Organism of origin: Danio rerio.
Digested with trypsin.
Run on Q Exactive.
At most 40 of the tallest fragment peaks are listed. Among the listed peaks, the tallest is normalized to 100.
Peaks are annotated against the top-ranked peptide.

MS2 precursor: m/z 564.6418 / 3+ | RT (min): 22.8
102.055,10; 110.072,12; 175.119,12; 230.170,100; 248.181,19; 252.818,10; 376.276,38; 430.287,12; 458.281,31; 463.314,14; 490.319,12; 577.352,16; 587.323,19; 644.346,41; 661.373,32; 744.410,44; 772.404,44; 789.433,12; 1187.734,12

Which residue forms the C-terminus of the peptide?
Lysine, i.e. K.

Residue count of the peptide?
Length: 11 residues.

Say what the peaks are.
230.170 intact tag; 772.404 b5; 744.410 a5; 644.346 b4; 376.276 y1; 661.373 y4-NH3; 458.281 b2; 587.323 b3; 577.352 y3; 490.319 y2; 789.433 y5-H2O; 430.287 a2; 102.055 immonium E

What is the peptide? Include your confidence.
[TMT6plex]-DLEGQIETSNK[TMT6plex] [99%]

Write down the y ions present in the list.
y1, y2 and y3.

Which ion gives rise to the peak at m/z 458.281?
The peak at m/z 458.281 is assigned to b2, which represents the first 2 residues (DL), charge 1+.

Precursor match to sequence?
The computed m/z is 564.6454; the error is therefore -6.3 ppm.

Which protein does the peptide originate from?
Myosin-11a isoform X1 (myh11a, A0A8M9QFE6), residues 1635 to 1645.